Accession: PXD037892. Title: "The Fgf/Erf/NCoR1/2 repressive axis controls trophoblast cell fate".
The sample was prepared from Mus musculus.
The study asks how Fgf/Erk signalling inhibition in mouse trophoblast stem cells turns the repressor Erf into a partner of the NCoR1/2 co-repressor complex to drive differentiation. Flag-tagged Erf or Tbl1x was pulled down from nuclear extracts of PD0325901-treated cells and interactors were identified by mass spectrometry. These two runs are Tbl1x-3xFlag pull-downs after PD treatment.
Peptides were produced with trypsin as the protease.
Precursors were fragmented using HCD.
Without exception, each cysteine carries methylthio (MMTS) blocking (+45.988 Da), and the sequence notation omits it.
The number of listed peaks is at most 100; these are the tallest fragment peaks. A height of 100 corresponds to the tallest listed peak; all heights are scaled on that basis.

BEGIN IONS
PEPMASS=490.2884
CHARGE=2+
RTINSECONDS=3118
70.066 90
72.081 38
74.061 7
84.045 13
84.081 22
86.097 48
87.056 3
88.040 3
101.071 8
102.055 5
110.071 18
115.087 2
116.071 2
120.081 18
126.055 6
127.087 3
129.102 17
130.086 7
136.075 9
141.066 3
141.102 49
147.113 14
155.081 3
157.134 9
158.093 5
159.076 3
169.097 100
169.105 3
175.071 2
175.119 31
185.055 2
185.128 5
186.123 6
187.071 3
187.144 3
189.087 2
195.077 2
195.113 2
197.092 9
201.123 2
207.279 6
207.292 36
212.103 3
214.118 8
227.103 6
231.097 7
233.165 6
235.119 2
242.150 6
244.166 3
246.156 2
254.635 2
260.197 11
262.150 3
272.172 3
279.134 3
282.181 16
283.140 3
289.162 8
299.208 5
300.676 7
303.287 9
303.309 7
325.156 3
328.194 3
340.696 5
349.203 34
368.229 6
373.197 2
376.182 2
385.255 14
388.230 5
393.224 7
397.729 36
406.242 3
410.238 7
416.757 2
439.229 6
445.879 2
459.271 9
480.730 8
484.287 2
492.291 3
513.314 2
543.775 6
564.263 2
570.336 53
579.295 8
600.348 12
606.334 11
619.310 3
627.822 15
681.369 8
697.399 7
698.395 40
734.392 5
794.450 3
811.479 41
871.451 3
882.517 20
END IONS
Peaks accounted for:
| m/z | ion |
|---|---|
| 175.12 | y_1 |
| 385.26 | y_3 |
| 513.31 | y_4 |
| 570.34 | y_5 |
| 698.40 | y_6 |
| 811.48 | y_7 |
| 406.24 | y_7++ |
| 882.52 | y_8 |
| 169.10 | b_2 |
| 282.18 | b_3 |
| 410.24 | b_4 |
| 158.09 | y_1-NH3 |
| 368.23 | y_3-NH3 |
| 681.37 | y_6-NH3 |
| 794.45 | y_7-NH3 |
| 397.73 | y_7-NH3++ |
| 141.10 | a_2 |
| 157.13 | int. AL-CO |
| 185.13 | int. AL |
| 242.15 | int. LQ |
| 283.14 | int. GQP |
| 70.07 | imm. P |
| 84.05 | imm. Q-NH3 |
| 86.10 | imm. L/I |
| 101.07 | imm. Q |
ID: PALQGQPLR
Confidence in the match: 0.99
Elemental formula: C43H74N14O12; Calculated mass: 978.5611 Da; Bonds covered: 7 of 8; Species: Mus musculus; Measured neutral mass: 978.562 Da; Order not shown by the fragments: P7-L8